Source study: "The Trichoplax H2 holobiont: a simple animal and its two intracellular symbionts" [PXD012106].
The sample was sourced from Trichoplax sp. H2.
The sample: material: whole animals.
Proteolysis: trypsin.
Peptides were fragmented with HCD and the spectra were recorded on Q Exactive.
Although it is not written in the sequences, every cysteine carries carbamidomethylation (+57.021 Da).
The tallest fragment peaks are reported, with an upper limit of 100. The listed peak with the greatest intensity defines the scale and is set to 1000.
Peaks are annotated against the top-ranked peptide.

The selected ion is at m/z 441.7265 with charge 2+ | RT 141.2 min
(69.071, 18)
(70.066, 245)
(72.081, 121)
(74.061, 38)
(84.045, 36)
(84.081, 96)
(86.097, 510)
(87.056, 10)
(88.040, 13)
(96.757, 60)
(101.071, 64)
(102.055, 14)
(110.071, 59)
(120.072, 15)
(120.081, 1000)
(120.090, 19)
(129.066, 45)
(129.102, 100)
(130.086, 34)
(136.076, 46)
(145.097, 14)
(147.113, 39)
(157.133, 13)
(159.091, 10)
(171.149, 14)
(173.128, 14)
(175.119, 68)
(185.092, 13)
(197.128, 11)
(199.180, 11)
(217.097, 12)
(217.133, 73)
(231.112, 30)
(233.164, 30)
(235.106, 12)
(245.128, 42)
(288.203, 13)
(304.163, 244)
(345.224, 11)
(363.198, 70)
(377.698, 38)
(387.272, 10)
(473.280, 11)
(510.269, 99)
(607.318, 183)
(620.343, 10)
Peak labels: 120.081 F immonium, 70.066 P immonium, 304.163 y5(2+), 607.318 y5, 510.269 y4, 217.133 internal-FP-CO, 363.198 y3, 175.119 y1, 101.071 a2, 129.066 b2, 245.128 internal-FP, 74.061 T immonium, 377.698 y6(2+), 235.106 internal-FS, 217.097 internal-FS-H2O
Assignment: GAFPFSTR
Chance of being right: 98%
Modifications: none | Calculated mass: 881.4396 Da | Intensity explained: 61% | Protein match: Terpene cyclase/mutase family member (TRIADDRAFT_22852, B3RQW9) | Residues: 431-438 | Observed mass: 881.438 Da | Order not fixed by the main ion series: G1-A2, S6-T7